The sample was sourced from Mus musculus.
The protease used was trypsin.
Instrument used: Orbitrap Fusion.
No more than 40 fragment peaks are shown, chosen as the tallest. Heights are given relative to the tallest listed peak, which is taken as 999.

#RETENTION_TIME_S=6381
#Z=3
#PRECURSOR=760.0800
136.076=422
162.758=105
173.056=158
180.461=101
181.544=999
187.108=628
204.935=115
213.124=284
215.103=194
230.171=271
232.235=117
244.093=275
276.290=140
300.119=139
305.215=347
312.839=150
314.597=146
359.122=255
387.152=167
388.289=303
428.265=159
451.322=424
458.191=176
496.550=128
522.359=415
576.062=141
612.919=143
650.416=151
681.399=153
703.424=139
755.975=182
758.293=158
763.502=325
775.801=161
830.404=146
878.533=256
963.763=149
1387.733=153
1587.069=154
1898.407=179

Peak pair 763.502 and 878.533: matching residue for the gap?
Here the gap is 115.031, a match for aspartate (D) with its residue mass of 115.027.

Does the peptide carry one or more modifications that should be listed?
Affirmative: oxidation on M7, a TMTpro tag on K9 and a TMTpro tag on K15.

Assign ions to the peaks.
y1 +K[TMTpro] = 451.322; y2 +A = 522.359; y3 +Q = 650.416; y4 +L = 763.502; y5 +D = 878.533; y8++ +TK[TMTpro]V = 755.975; b2 +DV = 215.103; b4 +DG = 387.152; b5 +A = 458.191; a2 = 187.108; internal DGA = 244.093; internal M[Oxidation]TK[TMTpro] = 681.399; immonium Y = 136.076; intact tag = 305.215

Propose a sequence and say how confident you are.
DVDGAYM[Oxidation]TK[TMTpro]VDLQAK[TMTpro] (secure)

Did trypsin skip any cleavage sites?
Missed after K9; count 1.

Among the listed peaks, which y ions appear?
y1, y2, y3, y4, y5 and y8.

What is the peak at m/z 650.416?
Ion: y3. m/z: 650.416. Corresponds to the last 3 residues (QAK), charge 1+.

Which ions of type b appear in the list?
b2, b4 and b5.